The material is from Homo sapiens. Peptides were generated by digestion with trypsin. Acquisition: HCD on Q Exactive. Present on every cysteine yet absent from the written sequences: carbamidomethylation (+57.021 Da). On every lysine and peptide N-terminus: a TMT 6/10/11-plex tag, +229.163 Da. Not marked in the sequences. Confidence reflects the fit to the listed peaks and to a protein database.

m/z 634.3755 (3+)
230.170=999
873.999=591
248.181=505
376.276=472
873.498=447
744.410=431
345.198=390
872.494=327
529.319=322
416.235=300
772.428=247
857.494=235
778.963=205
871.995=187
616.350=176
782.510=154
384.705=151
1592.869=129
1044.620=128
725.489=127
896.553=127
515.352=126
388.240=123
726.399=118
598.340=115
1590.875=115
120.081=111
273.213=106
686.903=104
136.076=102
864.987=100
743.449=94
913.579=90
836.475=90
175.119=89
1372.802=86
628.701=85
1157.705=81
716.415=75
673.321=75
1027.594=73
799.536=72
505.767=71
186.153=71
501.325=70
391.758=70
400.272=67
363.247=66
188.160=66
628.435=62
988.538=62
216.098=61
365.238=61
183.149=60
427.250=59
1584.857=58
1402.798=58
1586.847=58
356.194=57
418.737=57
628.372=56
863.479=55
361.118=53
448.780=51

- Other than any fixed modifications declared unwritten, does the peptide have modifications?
  No, nothing to report.

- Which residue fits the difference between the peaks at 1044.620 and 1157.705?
  Observed difference: 113.085. Matching residue: leucine or isoleucine (L/I). Residue mass: 113.084.

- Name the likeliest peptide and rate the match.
  DALSQLMNGPIRK, probability 0.99

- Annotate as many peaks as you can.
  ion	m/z
y1	376.276
y5	799.536
y5^2+	400.272
y6	913.579
y7	1044.620
y8	1157.705
y10	1372.802
y10^2+	686.903
y11^2+	743.449
y12^2+	778.963
b1	345.198
b2	416.235
b3	529.319
b4	616.350
b5	744.410
b6	857.494
b7	988.538
y2-NH3	515.352
y3-NH3	628.435
y4-NH3	725.489
y4-NH3^2+	363.247
y5-NH3	782.510
y5-NH3^2+	391.758
y6-NH3	896.553
y6-NH3^2+	448.780
y7-NH3	1027.594
b4-H2O	598.340
b5-H2O	726.399
a2	388.240
a3	501.325
a5	716.415
precursor-H2O^3+	628.372
precursor-NH3^3+	628.701
internal SQ	216.098
whole tag	230.170

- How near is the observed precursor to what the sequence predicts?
  Error in ppm: +4.0 (calculated m/z 634.3729).

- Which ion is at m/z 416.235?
  At m/z 416.235 the ion is b2, which denotes the first 2 residues (DA), charge 1+.

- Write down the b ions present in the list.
  b1, b2, b3, b4, b5, b6 and b7.

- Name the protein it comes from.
  Retinoid-inducible serine carboxypeptidase (SCPEP1, Q9HB40), residues 307 to 319.